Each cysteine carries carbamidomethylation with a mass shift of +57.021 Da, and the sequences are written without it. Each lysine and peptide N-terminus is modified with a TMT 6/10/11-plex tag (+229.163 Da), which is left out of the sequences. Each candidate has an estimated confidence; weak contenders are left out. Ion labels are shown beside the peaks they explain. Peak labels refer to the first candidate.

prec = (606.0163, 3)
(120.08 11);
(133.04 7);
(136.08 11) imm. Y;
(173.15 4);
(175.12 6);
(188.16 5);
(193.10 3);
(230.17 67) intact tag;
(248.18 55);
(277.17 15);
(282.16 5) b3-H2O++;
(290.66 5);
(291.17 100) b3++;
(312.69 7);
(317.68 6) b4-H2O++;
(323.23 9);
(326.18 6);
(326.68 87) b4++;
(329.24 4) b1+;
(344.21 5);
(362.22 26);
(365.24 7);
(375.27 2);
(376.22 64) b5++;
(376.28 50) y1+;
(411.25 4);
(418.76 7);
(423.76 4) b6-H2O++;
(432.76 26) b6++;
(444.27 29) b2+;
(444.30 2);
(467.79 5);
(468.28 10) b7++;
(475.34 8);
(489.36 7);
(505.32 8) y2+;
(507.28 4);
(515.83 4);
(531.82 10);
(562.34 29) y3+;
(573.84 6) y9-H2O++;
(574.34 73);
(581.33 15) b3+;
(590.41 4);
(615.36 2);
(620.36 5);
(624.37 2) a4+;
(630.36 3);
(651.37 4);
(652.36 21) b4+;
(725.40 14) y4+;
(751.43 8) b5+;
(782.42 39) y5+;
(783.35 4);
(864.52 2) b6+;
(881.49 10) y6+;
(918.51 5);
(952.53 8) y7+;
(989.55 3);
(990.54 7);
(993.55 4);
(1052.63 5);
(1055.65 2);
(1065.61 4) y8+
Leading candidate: VN(deam)HAVLAVGYGEK, confident
Calculated mass: 1815.0296 Da | Precursor error: -1.4 ppm | Share of listed intensity explained: 64% | Order not shown by the fragments: none

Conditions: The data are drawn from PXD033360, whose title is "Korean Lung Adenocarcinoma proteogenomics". Sample: Homo sapiens. Experimental condition: material: lung tissue; clinical group: never-smoker lung adenocarcinoma without EGFR or ALK alteration; extract: tryptic peptides, high-pH reversed-phase fraction, global proteome; fraction: 20. Digestion of the proteins employed trypsin. The mass spectrometer used was Q Exactive, with HCD as the fragmentation method.